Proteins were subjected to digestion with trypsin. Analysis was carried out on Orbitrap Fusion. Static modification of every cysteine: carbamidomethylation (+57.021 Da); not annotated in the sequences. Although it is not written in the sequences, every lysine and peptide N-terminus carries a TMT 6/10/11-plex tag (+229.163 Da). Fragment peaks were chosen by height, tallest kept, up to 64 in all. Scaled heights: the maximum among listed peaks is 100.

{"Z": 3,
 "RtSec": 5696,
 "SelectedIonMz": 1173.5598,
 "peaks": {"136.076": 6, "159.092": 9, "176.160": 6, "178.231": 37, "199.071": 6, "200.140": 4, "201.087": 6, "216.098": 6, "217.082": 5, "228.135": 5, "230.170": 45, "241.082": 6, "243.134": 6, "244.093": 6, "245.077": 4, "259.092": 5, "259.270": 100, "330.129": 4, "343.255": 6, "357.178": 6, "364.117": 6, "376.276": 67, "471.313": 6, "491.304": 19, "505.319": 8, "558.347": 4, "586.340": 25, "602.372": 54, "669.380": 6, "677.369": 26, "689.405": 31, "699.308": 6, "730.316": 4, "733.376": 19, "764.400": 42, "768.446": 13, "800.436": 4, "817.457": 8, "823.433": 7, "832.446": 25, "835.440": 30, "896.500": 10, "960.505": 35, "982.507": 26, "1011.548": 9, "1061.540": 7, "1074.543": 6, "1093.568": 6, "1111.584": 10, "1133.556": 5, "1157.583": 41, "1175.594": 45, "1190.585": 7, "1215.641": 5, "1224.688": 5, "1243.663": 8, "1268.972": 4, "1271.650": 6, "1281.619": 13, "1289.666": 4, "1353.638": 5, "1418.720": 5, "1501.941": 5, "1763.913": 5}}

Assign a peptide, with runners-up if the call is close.
  LQDM(+15.99)VQNTIENIEEAEASM(+15.99)EFASGEDK (prob. 99%)

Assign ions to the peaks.
376.276 → y1
230.170 → cleaved tag
1175.594 → b8
764.400 → y5
1157.583 → b8-H2O
960.505 → b6
835.440 → y6
677.369 → y4
982.507 → y7
832.446 → b5
586.340 → b3
491.304 → y2
733.376 → b4
768.446 → b5-CH4SO
1281.619 → y10-CH4SO
896.500 → b6-CH4SO
1074.543 → b7
669.380 → b4-CH4SO
1271.650 → b9-NH3
201.087 → EA internal
244.093 → QD internal
243.134 → IE internal
357.178 → IEN internal
241.082 → EE-H2O internal
216.098 → NT internal
471.313 → b2
343.255 → b1
364.117 → SM(+15.99)E internal
259.092 → EE internal
228.135 → VQ internal
1224.688 → b9-CH4SO
217.082 → ED-CO internal
330.129 → EEA internal
558.347 → a3
245.077 → ED internal
200.140 → VQ-CO internal

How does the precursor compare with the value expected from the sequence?
Calculation gives m/z 1173.5567, hence an error of +2.7 ppm.

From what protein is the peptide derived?
Small, acid-soluble spore protein Tlp (tlp, Q45060), residues 23 to 49.

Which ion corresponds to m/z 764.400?
m/z 764.400 is identified as y5, representing the last 5 residues (SGEDK), charge 1+.